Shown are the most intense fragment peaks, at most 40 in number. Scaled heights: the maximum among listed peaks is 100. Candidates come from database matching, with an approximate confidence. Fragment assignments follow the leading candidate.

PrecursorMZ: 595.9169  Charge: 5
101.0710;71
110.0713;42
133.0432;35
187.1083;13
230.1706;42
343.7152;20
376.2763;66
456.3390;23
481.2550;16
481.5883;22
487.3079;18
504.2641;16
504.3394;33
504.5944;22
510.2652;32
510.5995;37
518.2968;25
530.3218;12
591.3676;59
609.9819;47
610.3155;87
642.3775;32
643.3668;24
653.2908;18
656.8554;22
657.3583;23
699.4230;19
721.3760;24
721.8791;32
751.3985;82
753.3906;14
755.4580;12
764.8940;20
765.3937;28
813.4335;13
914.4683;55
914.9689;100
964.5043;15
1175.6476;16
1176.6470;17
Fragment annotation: 376.2763 [y1 +K[TMT6plex]], 504.3394 [y2 +Q], 591.3676 [y3 +S], 751.3985 [y4 +C[Carbamidomethyl]], 518.2968 [b2 +C[Carbamidomethyl]K[TMT6plex]], 1175.6476 [b8], 656.8554 [b9++ +H], 721.3760 [b10++ +E], 481.2550 [b10+++], 764.8940 [b11++ +S], 510.2652 [b11+++], 914.4683 [b14++ +LAD], 609.9819 [b14+++], 487.3079 [y2-NH3], 133.0432 [a1], 101.0710 [imm Q], 110.0713 [imm H], 230.1706 [tag ion], 481.5883 [b10+++ isotope], 510.5995 [b11+++ isotope], 610.3155 [b14+++ isotope], 657.3583 [b9++ isotope], 721.8791 [b10++ isotope], 765.3937 [b11++ isotope], 914.9689 [b14++ isotope], 1176.6470 [b8 isotope]
Shortlist:
1. C[Carbamidomethyl]K[TMT6plex]PVNTFVHESLADVQAVC[Carbamidomethyl]SQK[TMT6plex] (prob. 0.90)
Calculated monoisotopic mass: 2974.5410 Da; Precursor error: +2.4 ppm; Intensity explained: 81%; Bond coverage: 10 of 21; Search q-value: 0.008; Organism: Bos taurus; Order not fixed by the main ion series: C1-K2, P3-V8, L12-D14, V15-V18

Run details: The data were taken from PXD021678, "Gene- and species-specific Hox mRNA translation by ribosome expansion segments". The specimen is from Mus musculus. Proteolysis was carried out with trypsin. The fragmentation method was HCD, and the measurements were made on LTQ Orbitrap Elite.